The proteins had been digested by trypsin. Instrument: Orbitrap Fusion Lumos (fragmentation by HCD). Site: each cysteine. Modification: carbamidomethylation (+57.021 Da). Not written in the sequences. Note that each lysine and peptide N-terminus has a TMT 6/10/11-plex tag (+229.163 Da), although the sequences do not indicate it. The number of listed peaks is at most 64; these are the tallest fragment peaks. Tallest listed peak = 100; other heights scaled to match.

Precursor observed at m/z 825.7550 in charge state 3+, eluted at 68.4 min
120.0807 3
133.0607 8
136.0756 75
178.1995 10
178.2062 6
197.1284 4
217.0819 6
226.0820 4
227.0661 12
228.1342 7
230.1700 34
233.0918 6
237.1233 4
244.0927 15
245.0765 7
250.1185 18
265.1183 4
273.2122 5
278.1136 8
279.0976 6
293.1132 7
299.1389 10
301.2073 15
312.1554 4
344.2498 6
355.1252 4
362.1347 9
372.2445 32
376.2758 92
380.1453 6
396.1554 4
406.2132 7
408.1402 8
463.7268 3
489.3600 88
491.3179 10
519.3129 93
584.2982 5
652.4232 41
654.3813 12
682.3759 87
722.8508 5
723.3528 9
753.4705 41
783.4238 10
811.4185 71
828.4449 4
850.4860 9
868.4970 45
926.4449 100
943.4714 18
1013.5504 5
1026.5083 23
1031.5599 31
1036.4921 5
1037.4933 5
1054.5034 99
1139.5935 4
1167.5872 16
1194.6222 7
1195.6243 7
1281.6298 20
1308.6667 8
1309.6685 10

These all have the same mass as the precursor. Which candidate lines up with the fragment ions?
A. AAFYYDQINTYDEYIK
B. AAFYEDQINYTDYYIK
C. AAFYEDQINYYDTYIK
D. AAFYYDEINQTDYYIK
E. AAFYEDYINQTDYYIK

It is C, AAFYEDQINYYDTYIK. Totals of matched b and y ions: 7 for A, 15 for B, 17 for C, 8 for D and 10 for E.

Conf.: confident
Explained peaks:
- y1+, 376.2758
- y2+, 489.3600
- y3+, 652.4232
- y4+, 753.4705
- y5+, 868.4970
- y6+, 1031.5599
- y7+, 1194.6222
- y8+, 1308.6667
- b1+, 301.2073
- b2+, 372.2445
- b3+, 519.3129
- b4+, 682.3759
- b5+, 811.4185
- b6+, 926.4449
- b7+, 1054.5034
- b8+, 1167.5872
- b9+, 1281.6298
- y5-H2O+, 850.4860
- y6-H2O+, 1013.5504
- b7-H2O+, 1036.4921
- a1+, 273.2122
- a2+, 344.2498
- a3+, 491.3179
- a4+, 654.3813
- a5+, 783.4238
- a7+, 1026.5083
- a8+, 1139.5935
- int. DT, 217.0819
- int. ED-H2O, 227.0661
- int. IN, 228.1342
- int. TY-CO, 237.1233
- int. DQ, 244.0927
- int. ED, 245.0765
- int. NY-CO, 250.1185
- int. TY, 265.1183
- int. NY, 278.1136
- int. YD, 279.0976
- int. YE, 293.1132
- int. YDT-H2O, 362.1347
- int. YDT, 380.1453
- int. YED, 408.1402
- immonium F, 120.0807
- immonium Y, 136.0756
- cleaved tag, 230.1700
- b7-H2O+ iso1, 1037.4933
- y7+ iso1, 1195.6243
- y8+ iso1, 1309.6685